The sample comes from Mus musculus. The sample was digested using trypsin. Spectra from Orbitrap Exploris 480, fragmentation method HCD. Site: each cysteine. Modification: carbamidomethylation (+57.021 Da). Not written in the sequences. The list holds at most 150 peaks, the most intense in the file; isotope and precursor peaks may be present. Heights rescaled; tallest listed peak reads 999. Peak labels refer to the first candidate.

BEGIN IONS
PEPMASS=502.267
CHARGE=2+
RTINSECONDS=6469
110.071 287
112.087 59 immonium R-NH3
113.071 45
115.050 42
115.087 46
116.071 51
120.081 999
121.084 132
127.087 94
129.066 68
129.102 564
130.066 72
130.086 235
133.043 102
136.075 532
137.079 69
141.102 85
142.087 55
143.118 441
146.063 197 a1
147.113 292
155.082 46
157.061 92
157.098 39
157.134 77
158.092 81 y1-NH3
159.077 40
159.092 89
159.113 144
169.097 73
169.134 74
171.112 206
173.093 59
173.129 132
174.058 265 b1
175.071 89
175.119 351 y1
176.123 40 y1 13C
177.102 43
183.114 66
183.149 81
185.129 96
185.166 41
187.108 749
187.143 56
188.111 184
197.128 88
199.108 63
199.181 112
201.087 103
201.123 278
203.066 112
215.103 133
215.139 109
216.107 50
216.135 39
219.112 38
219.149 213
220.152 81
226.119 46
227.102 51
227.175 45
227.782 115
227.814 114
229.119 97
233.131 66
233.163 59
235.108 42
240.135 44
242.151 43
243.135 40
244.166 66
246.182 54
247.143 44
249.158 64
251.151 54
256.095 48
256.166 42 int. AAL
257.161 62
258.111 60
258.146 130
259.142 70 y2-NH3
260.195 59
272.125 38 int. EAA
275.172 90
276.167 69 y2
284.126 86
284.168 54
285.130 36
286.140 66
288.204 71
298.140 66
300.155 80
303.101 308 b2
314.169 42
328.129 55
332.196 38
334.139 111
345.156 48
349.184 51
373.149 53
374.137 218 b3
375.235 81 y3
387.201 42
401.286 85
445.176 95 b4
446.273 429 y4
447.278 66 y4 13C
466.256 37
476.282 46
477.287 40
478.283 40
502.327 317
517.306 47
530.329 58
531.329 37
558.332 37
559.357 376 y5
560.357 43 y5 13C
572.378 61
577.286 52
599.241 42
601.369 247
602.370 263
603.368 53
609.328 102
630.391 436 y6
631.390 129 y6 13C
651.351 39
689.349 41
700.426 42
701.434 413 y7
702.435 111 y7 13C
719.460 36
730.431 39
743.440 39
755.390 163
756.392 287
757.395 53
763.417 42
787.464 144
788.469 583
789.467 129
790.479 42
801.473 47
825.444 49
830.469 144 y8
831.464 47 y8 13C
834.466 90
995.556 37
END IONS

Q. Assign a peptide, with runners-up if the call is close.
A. [+42.0106]-MEAALAVTR (confident)

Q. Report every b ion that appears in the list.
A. b1, b2, b3 and b4.